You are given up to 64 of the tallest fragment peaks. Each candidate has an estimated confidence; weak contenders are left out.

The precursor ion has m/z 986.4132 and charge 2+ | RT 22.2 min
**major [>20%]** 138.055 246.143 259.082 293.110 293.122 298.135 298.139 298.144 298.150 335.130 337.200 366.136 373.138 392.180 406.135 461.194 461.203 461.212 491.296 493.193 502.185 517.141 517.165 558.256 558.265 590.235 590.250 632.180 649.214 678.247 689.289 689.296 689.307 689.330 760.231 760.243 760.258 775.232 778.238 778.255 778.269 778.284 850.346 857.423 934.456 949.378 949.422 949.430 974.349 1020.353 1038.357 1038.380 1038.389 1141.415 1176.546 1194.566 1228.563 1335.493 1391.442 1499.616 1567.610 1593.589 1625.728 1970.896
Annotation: y2+ at 246.143; int(PAE) at 298.139; int(EEN) at 373.138; int(YEV) at 392.180; b3+ at 406.135; int(YPAE) at 461.203; int(AEYE) at 493.193; b4-H2O+ at 517.165; int(PYPAE) at 558.256; int(PAEYE) at 590.250; b5-NH3+ at 632.180; b5+ at 649.214; b6-H2O+ at 760.243; b6+ at 778.255; y8+ at 934.456; b8-H2O+ at 1020.353; b8+ at 1038.380; y10-H2O+ at 1176.546; y10+ at 1194.566; b11+ at 1335.493
Likeliest peptide: EM[Oxidation]EENEPYPAEYEVIN 0.90
Monoisotopic mass: 1970.8092 Da
Cleavages seen: 6 of 15
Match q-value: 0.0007
Species: Homo sapiens
Precursor neutral mass: 1970.812 Da

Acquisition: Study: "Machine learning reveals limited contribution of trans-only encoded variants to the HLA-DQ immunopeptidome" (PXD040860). The sample under study is from Homo sapiens. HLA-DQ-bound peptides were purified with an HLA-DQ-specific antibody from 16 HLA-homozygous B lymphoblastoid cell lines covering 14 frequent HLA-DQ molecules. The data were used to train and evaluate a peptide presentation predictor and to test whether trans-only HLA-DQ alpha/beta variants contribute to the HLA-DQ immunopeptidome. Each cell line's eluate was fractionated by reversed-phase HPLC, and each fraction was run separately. Sample conditions: run type: fraction series; strain: IHW09084; material: HLA-homozygous B lymphoblastoid cells; medium: RPMI with 15% fetal bovine serum and sodium pyruvate; extract: HLA-DQ-bound peptides (SPVL3 antibody affinity eluate); fraction: RP-HPLC fraction 21. Proteolytic digestion was not part of the sample preparation. The data come from TripleTOF 5600.